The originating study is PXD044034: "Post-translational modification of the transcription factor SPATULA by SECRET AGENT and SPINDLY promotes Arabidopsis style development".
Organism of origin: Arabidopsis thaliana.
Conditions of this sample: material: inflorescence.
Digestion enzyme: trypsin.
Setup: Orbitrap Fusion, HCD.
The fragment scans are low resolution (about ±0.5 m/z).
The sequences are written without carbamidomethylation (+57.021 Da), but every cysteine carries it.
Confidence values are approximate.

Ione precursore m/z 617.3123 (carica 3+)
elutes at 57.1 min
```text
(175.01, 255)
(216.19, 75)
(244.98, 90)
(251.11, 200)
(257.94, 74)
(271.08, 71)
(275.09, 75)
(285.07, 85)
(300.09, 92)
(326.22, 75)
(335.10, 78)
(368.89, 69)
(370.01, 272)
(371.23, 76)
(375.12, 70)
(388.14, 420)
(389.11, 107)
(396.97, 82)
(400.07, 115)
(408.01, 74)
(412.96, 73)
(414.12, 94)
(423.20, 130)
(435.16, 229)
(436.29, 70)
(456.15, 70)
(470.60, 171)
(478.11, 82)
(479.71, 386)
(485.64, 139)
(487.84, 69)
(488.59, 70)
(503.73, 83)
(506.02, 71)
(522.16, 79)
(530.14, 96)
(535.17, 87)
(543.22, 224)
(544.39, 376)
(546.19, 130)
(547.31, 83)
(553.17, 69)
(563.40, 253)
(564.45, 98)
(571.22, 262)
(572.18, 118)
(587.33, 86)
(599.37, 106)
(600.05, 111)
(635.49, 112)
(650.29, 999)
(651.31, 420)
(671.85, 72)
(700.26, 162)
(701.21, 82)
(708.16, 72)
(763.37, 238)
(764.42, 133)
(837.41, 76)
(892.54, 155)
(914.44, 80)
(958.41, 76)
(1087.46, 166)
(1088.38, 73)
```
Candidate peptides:
1. LHHPPSSSDEISQFLR: 0.99
Chemical formula: C81H124N24O26
Precursor error: +1.7 ppm
Intensity explained: 53%
Order not fixed by the main ion series: L1-H2, P4-S6, S7-D9, F14-L15
Fragment matches:
- y1, 175.01
- b2, 251.11
- y2-NH3, 271.08
- b6++, 335.10
- b3, 388.14
- b3 isotope, 389.11
- y3, 435.16
- y3 isotope, 436.29
- b9++, 479.71
- b10-H2O++, 535.17
- b10++, 544.39
- y4, 563.40
- y4 isotope, 564.45
- y5, 650.29
- y5 isotope, 651.31
- b13++, 708.16
- y6, 763.37
- y6 isotope, 764.42
- y7, 892.54
- b9, 958.41
- b10, 1087.46
- b10 isotope, 1088.38